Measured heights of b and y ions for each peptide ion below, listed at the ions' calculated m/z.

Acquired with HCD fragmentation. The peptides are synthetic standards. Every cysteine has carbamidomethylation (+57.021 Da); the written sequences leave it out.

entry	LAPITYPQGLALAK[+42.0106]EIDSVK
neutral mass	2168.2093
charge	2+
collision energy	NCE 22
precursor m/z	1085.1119
#ProductMz, rel_int, annotation
282.181, 3, b3
333.213, 2, y3
395.265, 5, b4
448.240, 2, y4
496.313, 6, b5
659.376, 26, b6
690.367, 3, y6
755.927, 8, y14++
756.429, 3, b7
837.459, 7, y15++
860.472, 3, y7
884.488, 2, b8
887.983, 6, y16++
931.509, 5, y8
941.509, 2, b9
993.051, 100, y18++
1028.570, 4, y19++
1044.594, 4, y9
1054.593, 3, b10
1115.631, 6, y10
1125.630, 2, b11
1238.714, 3, b12
1285.736, 3, y12
1309.751, 2, b13
1413.795, 1, y13
1479.857, 2, b14
1510.848, 59, y14
1673.911, 7, y15
1774.958, 5, y16

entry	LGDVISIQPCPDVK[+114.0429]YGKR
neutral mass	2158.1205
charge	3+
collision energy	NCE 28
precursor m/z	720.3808
#ProductMz, rel_int, annotation
171.113, 7, b2
175.119, 7, y1
286.140, 51, b3
360.235, 3, y3
385.208, 30, b4
498.292, 9, b5
523.299, 3, y4
538.796, 12, y8++
585.324, 6, b6
618.811, 6, y9++
667.338, 100, y10++
731.367, 11, y11++
765.437, 6, y5
787.909, 11, y12++
831.425, 83, y13++
864.505, 7, y6
887.967, 51, y14++
937.501, 6, y15++
995.015, 8, y16++
1023.525, 12, y17++
1076.585, 34, y8
1236.615, 4, y9
1333.668, 64, y10

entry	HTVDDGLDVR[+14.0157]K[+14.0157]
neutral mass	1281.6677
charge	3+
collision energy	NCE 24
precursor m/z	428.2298
#ProductMz, rel_int, annotation
161.128, 7, y1
215.660, 53, y3++
239.114, 23, b2
273.174, 6, y4++
329.716, 3, y5++
331.245, 1, y2
338.182, 1, b3
358.227, 84, y6++
369.674, 1, b7++
415.740, 38, y7++
430.314, 11, y3
453.209, 10, b4
473.254, 12, y8++
522.788, 56, y9++
545.341, 22, y4
561.781, 11, b10++
568.236, 22, b5
573.312, 100, y10++
625.258, 17, b6
658.425, 1, y5
715.446, 3, y6
738.342, 1, b7
830.473, 1, y7
853.369, 17, b8
945.500, 6, y8

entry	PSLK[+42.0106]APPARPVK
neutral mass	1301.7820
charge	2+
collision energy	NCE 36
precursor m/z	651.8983
#ProductMz, rel_int, annotation
147.113, 24, y1
185.092, 19, b2
246.181, 19, y2
298.176, 8, b3
343.234, 3, y3
382.742, 9, y7++
468.282, 14, b4
503.314, 1, y9++
539.319, 9, b5
636.372, 15, b6
667.425, 10, y6
764.478, 100, y7
835.515, 45, y8
1005.620, 19, y9
1118.704, 5, y10
1205.736, 7, y11

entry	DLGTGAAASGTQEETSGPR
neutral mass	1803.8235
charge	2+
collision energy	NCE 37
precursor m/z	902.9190
#ProductMz, rel_int, annotation
229.118, 23, b2
286.140, 16, b3
329.193, 17, y3
416.225, 11, y4
517.273, 26, y5
646.315, 20, y6
775.358, 20, y7
902.421, 15, b11
903.417, 21, y8
1004.464, 10, y9
1061.486, 55, y10
1148.518, 100, y11
1219.555, 77, y12
1290.592, 56, y13
1361.629, 13, y14
1418.651, 31, y15